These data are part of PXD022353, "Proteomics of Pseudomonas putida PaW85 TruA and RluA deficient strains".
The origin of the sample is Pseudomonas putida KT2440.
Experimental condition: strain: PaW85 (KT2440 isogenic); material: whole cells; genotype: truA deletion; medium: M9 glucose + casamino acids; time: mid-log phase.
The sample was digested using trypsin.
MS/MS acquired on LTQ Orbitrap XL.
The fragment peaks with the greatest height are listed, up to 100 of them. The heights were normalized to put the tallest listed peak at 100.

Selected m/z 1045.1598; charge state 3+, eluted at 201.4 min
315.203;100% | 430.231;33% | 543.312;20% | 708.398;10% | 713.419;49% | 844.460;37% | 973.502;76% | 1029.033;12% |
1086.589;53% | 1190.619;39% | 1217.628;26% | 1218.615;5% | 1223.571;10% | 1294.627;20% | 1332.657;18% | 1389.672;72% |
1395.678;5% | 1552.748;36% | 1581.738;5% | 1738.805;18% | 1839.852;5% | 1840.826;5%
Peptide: VKQGSGNFGYNAATGEYGDMIEMGILDPAK
Estimated probability: 90%
Runners-up: none
Calculated mass: 3132.4532 Da; Error: +1.4 ppm; Intensity explained: 89%; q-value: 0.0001; Protein match: Chaperonin GroEL (groEL, Q88N55); Protein's organism: Pseudomonas putida; Residues whose order the peaks leave open: V1-A12, G15-E16, G24-I25, P28-K30
Identified fragments: y3 at 315.203; y4 at 430.231; y5 at 543.312; y7 at 713.419; y8 at 844.460; y9 at 973.502; y10 at 1086.589; y11 at 1217.628; b12 at 1223.571; b13 at 1294.627; y12 at 1332.657; y13 at 1389.672; b14 at 1395.678; y14 at 1552.748; b16 at 1581.738; y16 at 1738.805; y17 at 1839.852